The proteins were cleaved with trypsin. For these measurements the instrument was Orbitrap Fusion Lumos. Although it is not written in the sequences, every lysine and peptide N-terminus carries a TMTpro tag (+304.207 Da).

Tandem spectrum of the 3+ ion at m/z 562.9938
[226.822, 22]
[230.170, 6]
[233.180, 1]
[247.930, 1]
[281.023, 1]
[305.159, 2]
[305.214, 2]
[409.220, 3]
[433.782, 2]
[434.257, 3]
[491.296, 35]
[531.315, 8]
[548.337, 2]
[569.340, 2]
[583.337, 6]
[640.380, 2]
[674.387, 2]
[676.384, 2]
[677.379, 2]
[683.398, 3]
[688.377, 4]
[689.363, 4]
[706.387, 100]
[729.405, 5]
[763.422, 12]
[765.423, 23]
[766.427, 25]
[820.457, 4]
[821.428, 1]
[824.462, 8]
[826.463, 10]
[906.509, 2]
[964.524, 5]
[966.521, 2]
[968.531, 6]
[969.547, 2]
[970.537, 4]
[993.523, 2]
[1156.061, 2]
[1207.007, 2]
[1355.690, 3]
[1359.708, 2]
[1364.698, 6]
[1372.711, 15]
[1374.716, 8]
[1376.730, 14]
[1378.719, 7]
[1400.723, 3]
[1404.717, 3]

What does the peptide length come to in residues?
It contains 9 residues.

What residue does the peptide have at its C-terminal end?
R (arginine).

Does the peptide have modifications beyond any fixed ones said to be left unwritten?
No modification to report.

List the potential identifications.
EKDPSLSFR, 0.99

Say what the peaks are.
* 305.159 = y2-NH3
* 305.214 = intact tag
* 409.220 = y3
* 433.782 = b2++
* 434.257 = b1
* 491.296 = b3++
* 531.315 = b4-NH3++
* 548.337 = internal KD
* 583.337 = b5++
* 674.387 = b7-H2O++
* 683.398 = b7++
* 688.377 = y6-H2O
* 689.363 = y6-NH3
* 706.387 = y6

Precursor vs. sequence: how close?
Computed m/z 562.9939, giving -0.1 ppm error.

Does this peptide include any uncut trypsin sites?
It contains 1, located after K2.

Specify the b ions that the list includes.
b1, b2, b3, b5 and b7.